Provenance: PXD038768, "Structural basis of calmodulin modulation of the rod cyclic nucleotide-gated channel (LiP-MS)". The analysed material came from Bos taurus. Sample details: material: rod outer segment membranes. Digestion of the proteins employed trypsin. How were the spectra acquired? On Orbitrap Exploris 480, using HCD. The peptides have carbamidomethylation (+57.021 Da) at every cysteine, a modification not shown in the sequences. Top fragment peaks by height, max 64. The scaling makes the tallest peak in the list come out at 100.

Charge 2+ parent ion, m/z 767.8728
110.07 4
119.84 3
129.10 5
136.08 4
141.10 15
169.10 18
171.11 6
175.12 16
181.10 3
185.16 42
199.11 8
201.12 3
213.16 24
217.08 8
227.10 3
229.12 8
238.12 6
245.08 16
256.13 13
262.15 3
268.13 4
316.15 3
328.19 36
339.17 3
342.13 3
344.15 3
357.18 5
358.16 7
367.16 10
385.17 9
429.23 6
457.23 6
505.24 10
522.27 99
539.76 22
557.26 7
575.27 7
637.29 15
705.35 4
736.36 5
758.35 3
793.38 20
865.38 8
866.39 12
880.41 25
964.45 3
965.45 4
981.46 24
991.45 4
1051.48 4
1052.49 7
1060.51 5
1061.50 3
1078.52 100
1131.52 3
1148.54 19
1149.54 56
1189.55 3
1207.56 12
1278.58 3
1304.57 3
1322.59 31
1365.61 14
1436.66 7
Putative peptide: VLDEPTSGVDPYSR
Confidence: very high, 99%
Close rivals: n/a
PTMs: none
Formula: C66H103N17O25
Intensity explained: 69%
Source protein: Retinal-specific phospholipid-transporting ATPase ABCA4 (ABCA4, F1MWM0)
Specificity: one end was not made by the enzyme
Peak assignments: 136.08 = immonium Y | 171.11 = int. PT-CO | 175.12 = y1+ | 181.10 = int. PT-H2O | 185.16 = a2+ | 199.11 = int. PT | 201.12 = int. LD-CO | 213.16 = b2+ | 217.08 = int. DE-CO | 227.10 = int. EP | 229.12 = int. LD | 245.08 = int. DE | 262.15 = y2+ | 328.19 = b3+ | 342.13 = int. DEP | 358.16 = int. LDE | 429.23 = a4+ | 457.23 = b4+ | 505.24 = y4-NH3+ | 522.27 = y4+ | 539.76 = y10++ | 557.26 = int. PTSGVD | 637.29 = y5+ | 736.36 = y6+ | 793.38 = y7+ | 880.41 = y8+ | 981.46 = y9+ | 1060.51 = y10-H2O+ | 1061.50 = y10-NH3+ | 1078.52 = y10+ | 1189.55 = y11-H2O+ | 1207.56 = y11+ | 1304.57 = y12-H2O+ | 1322.59 = y12+